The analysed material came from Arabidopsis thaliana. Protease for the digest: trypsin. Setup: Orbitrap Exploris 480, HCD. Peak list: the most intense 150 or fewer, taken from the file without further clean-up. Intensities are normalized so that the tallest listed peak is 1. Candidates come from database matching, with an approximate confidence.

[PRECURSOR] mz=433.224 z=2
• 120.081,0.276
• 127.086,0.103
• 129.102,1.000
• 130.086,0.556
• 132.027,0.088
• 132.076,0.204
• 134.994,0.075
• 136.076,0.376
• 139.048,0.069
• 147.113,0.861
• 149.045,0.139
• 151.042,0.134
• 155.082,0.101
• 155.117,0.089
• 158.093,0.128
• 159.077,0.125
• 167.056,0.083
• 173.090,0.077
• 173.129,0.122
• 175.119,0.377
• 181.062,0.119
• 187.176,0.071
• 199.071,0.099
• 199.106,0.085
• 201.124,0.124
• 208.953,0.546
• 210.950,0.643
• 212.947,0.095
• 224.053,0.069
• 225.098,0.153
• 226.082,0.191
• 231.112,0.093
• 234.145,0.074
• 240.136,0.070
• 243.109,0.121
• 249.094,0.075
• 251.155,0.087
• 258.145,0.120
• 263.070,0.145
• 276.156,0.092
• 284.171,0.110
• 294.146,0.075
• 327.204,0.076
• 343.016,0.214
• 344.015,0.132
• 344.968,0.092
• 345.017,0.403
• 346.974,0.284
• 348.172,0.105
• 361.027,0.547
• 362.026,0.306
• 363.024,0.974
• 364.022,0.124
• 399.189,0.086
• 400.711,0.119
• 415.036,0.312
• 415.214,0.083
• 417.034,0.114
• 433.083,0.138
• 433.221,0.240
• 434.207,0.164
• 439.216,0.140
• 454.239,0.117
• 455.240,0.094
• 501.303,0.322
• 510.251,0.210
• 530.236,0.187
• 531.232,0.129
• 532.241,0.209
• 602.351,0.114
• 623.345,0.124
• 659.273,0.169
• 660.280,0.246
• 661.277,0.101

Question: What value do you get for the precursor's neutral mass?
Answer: It comes to 864.433 Da, via (m/z − 1.00728) × 2.

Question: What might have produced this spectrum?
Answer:
1. NQIAYEK 0.98

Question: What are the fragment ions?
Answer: 147.113 y_1+, 276.156 y_2+, 439.216 y_3+, 510.251 y_4+, 623.345 y_5+, 243.109 b_2+, 129.102 y_1-H2O+, 130.086 y_1-NH3+, 258.145 y_2-H2O+, 225.098 b_2-H2O+, 226.082 b_2-NH3+, 433.221 precursor++, 136.076 Y immonium